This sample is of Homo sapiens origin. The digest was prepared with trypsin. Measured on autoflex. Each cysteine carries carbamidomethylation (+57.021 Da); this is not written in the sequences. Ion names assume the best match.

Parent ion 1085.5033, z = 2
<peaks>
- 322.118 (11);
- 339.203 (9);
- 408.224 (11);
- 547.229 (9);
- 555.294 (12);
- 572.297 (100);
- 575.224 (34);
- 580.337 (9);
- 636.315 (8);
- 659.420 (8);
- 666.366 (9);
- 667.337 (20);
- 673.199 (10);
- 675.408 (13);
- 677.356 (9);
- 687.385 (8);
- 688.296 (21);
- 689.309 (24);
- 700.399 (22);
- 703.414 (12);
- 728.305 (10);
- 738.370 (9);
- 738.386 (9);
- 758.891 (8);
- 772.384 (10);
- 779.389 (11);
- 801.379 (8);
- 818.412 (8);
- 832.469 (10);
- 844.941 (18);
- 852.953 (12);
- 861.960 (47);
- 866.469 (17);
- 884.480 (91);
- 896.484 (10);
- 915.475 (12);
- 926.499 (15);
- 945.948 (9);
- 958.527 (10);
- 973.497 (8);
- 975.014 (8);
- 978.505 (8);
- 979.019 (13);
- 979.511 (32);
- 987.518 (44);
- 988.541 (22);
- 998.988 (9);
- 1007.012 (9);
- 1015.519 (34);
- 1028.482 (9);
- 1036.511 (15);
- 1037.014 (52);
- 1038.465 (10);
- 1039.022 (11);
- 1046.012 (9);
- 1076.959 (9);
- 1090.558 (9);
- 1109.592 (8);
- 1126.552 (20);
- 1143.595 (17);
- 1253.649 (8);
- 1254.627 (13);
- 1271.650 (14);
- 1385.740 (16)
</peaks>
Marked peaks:
y6	572.297
y7	700.399
y9	884.480
y10	1015.519
y11	1143.595
y12	1271.650
y12^2	636.315
y16^2	861.960
b5	673.199
y9-H2O	866.469
y11-NH3	1126.552
y12-H2O	1253.649
y12-NH3	1254.627
y16-H2O^2	852.953
y17-H3PO4^2	896.484
b5-H3PO4	575.224
b6-H3PO4	688.296
b7-H3PO4	801.379
precursor-H3PO4^2	1036.511
internal PQL	339.203
Putative peptide: S[Phospho]LS[Phospho]PQLLQQMPSKPEGAAK, probability 0.99
PTMs: phosphorylation on S1 and phosphorylation on S3
Molecular formula: C87H150N24O34P2S
Monoisotopic mass: 2168.9942 Da
Intensity explained: 47%
Source protein: SH3 and multiple ankyrin repeat domains protein 2 (SHANK2, Q9UPX8)
Residues: 444-462
Order not shown by the fragments: S1-S3, P4-Q5, P11-S12, P14-K19